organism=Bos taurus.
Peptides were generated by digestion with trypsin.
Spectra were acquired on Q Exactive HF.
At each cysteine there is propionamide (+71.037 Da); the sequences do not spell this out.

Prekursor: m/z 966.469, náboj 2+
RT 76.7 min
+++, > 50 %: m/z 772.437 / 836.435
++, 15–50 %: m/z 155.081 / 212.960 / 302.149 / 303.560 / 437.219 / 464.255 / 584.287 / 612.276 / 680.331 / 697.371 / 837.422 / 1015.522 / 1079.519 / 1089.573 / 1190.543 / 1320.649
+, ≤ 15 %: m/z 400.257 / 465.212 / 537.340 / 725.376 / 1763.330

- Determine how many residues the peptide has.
  It contains 17 residues.

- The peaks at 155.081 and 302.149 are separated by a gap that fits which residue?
  The gap is 147.068, which matches phenylalanine (F), residue mass 147.068.

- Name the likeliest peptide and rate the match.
  * GPFYFIQGADPQFGLM[+15.9949]K: confident

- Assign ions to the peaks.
  464.255: y4 | 836.435: y7 | 1079.519: y10 | 1320.649: y12 | 155.081: b2 | 302.149: b3 | 465.212: b4 | 612.276: b5 | 725.376: b6 | 400.257: y4-CH4SO | 772.437: y7-CH4SO | 1015.522: y10-CH4SO | 1190.543: y11-NH3 | 437.219: a4 | 584.287: a5 | 697.371: a6

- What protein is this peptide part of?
  Serine/threonine-protein phosphatase CPPED1 (CPPED1, Q58DC0), residues 31 to 47.

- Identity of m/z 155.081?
  m/z 155.081: b2, the first 2 residues (GP), charge 1+.

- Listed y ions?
  y4, y7, y10 and y12.

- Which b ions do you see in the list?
  b2, b3, b4, b5 and b6.